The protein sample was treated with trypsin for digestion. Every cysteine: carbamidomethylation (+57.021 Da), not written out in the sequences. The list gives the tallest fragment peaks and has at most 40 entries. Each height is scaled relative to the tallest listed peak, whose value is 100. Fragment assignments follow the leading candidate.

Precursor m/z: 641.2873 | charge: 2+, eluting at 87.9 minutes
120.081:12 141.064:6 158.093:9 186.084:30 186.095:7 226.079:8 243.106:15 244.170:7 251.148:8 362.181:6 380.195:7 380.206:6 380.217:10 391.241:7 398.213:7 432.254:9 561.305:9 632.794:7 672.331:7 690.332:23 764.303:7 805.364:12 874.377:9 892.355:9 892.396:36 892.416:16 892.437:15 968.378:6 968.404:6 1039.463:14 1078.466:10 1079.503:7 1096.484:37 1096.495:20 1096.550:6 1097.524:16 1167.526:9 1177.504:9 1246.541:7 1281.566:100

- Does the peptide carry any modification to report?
  None.

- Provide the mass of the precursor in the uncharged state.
  1280.560 Da, where the mass equals 2 times (m/z − 1.00728).

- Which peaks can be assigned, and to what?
  432.254: y3 +REK, 561.305: y4 +E, 690.332: y5 +E, 805.364: y6 +D, 892.396: y7 +S, 1039.463: y8 +F, 1096.495: y9 +G, 1167.526: y10 +A, 186.084: b2 +NA, 243.106: b3 +G, 672.331: y5-H2O, 874.377: y7-H2O, 1078.466: y9-H2O, 226.079: b3-NH3, 158.093: a2, 1281.566: parent, 120.081: imm. F

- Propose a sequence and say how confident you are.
  NAGFSDEEREK
Posterior probability: 99%